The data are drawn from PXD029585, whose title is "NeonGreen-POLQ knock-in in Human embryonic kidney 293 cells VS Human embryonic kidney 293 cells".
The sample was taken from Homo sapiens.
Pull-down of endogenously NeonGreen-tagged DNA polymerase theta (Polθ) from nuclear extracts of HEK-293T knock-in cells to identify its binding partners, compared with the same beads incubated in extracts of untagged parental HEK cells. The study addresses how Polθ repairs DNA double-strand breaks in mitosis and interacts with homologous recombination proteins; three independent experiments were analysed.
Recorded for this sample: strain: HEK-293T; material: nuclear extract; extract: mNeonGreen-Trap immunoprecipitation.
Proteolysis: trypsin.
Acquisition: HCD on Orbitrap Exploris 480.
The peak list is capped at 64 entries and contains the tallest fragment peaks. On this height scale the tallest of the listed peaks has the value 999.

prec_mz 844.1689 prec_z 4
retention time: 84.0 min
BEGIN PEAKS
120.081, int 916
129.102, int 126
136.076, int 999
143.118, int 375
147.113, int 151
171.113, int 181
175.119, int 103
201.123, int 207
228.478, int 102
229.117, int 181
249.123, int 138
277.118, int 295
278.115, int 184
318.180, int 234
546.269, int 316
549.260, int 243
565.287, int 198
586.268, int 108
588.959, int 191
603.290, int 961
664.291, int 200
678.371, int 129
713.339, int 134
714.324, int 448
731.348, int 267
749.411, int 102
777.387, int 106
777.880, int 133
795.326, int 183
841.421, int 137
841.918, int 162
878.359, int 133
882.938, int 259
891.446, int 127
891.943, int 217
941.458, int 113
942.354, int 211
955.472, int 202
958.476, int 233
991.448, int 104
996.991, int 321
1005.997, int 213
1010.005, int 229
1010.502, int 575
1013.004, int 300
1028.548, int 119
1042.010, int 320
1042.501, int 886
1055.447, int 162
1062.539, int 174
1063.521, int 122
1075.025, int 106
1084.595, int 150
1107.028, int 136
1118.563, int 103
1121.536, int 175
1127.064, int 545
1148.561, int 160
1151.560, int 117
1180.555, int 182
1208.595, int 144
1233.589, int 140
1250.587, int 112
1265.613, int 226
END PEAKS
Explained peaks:
136.076  immonium Y
603.290  y6
120.081  immonium F
1042.501  y19-NH3²⁺
1127.064  b20²⁺
714.324  y7-NH3
996.991  b18-H2O²⁺
1042.010  y19-H2O²⁺
546.269  y5
731.348  y7
882.938  b16-NH3²⁺
958.476  y9
1265.613  b22²⁺
891.943  b16²⁺ iso1
1005.997  b18²⁺
201.123  a2
955.472  b17²⁺
278.115  internal YN
229.117  b2
1121.536  y10
1062.539  b19²⁺
147.113  y1
1208.595  b21²⁺
777.880  b14²⁺
891.446  b16²⁺
129.102  y1-H2O
941.458  y9-NH3
1250.587  y11
586.268  y6-NH3
Peptide candidates:
  LDPLESSRDFLSHGLNQTLEYNLQGPGNMK [fairly confident]
Mods: none | Precursor mass error: +1.7 ppm | Share of listed intensity explained: 60% | Backbone bonds with an ion: 13 of 29 | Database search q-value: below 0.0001 | Source protein: Zinc finger protein 536 (ZNF536, O15090) | Protein positions: 598-627 | Organism: Homo sapiens | Measured neutral mass: 3372.646 Da
Likely also present: GIFEPFGRIESIQLM(+15.99)MDSETGR, charge 3, m/z 843.74; its peaks: b2 171.113, y1 175.119, b3 318.180, y5 549.260, y6 664.291, y7 795.326, y9 1055.447